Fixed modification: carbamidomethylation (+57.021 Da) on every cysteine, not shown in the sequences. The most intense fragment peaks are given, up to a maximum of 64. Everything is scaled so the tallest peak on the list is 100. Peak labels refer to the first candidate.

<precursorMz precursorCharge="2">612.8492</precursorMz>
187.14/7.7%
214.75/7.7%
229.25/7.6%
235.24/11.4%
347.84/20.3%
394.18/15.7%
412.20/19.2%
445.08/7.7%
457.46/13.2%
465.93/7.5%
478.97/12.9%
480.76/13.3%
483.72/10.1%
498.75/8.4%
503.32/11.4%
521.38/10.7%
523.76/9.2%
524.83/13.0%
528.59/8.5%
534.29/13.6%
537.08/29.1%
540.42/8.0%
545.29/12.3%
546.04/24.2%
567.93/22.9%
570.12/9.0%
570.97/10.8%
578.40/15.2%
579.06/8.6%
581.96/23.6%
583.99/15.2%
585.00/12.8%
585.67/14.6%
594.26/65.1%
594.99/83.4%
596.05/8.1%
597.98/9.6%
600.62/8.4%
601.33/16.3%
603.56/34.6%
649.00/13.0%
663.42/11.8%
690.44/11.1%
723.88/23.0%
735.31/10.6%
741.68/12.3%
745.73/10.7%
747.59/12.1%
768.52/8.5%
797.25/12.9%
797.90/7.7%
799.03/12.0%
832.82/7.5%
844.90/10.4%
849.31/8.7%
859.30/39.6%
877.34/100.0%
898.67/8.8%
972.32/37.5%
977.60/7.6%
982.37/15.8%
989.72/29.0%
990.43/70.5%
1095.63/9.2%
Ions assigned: 982.37 y9+, 1095.63 y10+, 570.12 b5+, 877.34 b8+, 990.43 b9+, 859.30 b8-H2O+, 603.56 parent-H2O++
Peptide call: EITLIHGIITD
Posterior probability: 98%
PTMs: none | Precursor error: +6.3 ppm | Organism: Trichococcus patagoniensis | Order taken from the database: T3-I5, H6-I8, T10-D11

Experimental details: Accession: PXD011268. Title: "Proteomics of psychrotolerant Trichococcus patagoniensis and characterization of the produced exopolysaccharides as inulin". The sample comes from Trichococcus patagoniensis. Experimental condition: strain: DSM 18806T; material: cells; treatment: growth at 0 °C; extract: French press lysate, in-gel tryptic digest; fraction: gel slice b. Peptides were generated by digestion with trypsin. Instrument: LTQ Orbitrap; fragmentation: CID. Fragment m/z values are accurate only to about 0.5.